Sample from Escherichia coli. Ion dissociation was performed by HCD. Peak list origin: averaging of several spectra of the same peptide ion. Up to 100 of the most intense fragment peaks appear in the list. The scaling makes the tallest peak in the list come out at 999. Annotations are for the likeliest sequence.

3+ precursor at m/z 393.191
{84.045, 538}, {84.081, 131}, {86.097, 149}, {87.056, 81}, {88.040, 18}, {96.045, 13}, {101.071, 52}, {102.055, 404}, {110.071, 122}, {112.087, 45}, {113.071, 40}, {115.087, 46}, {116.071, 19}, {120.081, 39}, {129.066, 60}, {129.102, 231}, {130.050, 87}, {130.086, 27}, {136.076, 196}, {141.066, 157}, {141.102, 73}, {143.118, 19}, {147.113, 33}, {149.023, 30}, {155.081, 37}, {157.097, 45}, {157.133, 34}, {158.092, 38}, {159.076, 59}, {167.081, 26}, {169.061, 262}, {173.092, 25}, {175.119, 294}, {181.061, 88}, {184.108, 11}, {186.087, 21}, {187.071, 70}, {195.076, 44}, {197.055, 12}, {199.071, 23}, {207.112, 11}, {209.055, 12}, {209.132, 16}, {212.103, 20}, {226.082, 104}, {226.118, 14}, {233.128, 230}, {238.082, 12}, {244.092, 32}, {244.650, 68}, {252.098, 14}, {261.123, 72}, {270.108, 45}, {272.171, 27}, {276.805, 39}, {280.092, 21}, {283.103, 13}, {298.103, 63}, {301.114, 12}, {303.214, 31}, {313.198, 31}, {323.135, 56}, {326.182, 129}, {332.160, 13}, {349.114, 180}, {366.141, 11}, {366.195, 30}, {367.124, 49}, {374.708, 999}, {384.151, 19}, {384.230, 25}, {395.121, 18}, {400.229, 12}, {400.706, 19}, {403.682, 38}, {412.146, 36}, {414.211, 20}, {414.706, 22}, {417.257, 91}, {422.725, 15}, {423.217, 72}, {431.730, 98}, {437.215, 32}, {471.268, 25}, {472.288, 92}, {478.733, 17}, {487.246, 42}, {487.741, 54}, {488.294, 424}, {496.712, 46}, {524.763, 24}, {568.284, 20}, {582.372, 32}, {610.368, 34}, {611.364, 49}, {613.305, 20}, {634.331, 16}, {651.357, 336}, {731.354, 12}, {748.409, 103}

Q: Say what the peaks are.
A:
mz,ion
84.045,immonium E-H2O
84.081,immonium K-NH3
87.056,immonium N
102.055,a1+
112.087,immonium R-NH3
136.076,immonium Y
158.092,y1-NH3+
159.076,a2+
169.061,b2-H2O+
175.119,y1+
184.108,int. NP-CO
186.087,int. AN
187.071,b2+
209.132,y3++
212.103,int. NP
226.082,int. EN-H2O
233.128,int. PY-CO
244.092,int. EN
244.650,y4++
261.123,int. PY
283.103,int. GEN-H2O
298.103,b3-H2O+
301.114,int. GEN
303.214,y2+
326.182,y5++
332.160,int. PYA
366.195,y6-NH3++
374.708,y6++
400.229,y3-NH3+
412.146,b4-H2O+
417.257,y3+
423.217,y7-NH3++
431.730,y7++
471.268,y4-NH3+
487.246,y8-H2O++
487.741,y8-NH3++
488.294,y4+
524.763,y9++
634.331,y5-NH3+
651.357,y5+
748.409,y6+

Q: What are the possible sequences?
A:
#1 EGENPYANKR (confidence 99%)

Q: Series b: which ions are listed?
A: b2.

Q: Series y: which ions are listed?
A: y1, y2, y3, y4, y5, y6, y7 and y9.

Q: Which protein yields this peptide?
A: GTPase Der (der, P0A6P5), residues 459 to 468.

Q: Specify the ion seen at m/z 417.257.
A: Ion y3+ is the peak at m/z 417.257: the last 3 residues (NKR), charge 1+.